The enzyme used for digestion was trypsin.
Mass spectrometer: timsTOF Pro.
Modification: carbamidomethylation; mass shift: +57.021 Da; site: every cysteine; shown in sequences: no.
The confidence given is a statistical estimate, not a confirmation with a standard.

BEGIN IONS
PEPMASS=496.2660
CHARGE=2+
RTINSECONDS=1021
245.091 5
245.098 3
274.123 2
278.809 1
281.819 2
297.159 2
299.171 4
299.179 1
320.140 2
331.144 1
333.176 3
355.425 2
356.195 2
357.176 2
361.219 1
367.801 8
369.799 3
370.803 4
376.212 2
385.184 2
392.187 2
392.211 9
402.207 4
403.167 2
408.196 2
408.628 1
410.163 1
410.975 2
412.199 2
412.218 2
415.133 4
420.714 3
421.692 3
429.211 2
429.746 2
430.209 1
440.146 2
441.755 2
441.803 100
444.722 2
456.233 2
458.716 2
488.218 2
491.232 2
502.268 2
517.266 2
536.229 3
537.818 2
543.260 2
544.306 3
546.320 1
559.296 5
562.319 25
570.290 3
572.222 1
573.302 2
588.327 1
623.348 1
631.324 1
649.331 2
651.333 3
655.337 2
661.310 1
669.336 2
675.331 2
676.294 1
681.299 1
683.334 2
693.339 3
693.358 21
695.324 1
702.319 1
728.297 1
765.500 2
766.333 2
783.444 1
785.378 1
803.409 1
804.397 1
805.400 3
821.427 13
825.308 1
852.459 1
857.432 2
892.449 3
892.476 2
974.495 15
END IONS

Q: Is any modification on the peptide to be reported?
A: No reportable modification.

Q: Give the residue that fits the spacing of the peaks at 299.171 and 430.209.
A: The spacing of 131.038 matches methionine (M), whose residue mass is 131.040.

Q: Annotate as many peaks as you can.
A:
299.171 b3
331.144 int. AQM
392.211 y4
402.207 y8-H2O 2+
412.199 b4-H2O
430.209 b4
544.306 y6-H2O
562.319 y6
669.336 b7-H2O
693.358 y7
803.409 y8-H2O
804.397 y8-NH3
821.427 y8
892.449 y9

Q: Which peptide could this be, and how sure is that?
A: VAQMGLSTGK 0.99

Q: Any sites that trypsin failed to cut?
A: None present.

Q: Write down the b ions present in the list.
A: b3 and b4.